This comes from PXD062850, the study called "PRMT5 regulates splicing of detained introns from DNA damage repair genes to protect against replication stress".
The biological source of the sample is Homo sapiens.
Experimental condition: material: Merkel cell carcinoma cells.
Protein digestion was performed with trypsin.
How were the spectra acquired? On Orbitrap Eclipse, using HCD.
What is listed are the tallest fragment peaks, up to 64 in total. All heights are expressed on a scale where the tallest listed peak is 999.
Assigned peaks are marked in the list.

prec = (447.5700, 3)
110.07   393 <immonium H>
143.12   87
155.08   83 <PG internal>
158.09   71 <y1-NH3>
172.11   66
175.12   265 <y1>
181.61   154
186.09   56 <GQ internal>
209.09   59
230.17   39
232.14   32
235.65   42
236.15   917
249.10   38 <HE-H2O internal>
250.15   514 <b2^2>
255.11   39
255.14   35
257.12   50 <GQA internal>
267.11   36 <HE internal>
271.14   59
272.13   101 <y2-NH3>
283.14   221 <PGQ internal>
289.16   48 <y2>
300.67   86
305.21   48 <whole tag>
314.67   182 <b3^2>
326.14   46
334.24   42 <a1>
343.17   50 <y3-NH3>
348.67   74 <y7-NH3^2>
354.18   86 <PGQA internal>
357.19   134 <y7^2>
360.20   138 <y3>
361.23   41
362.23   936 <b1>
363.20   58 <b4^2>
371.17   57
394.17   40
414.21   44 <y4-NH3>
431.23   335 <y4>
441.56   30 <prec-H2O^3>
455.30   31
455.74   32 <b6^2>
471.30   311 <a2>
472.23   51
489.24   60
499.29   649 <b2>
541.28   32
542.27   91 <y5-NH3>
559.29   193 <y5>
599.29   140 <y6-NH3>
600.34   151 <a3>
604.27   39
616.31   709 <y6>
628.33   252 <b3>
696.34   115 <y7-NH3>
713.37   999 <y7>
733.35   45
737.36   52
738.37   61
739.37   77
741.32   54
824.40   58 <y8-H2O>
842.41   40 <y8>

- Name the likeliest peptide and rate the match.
  (tmtpro)-GHEPGQAANR (confident, 99%)

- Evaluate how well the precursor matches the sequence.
  The error is -2.7 ppm, given a calculated m/z of 447.5712.

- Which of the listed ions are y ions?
  y1, y2, y3, y4, y5, y6, y7 and y8.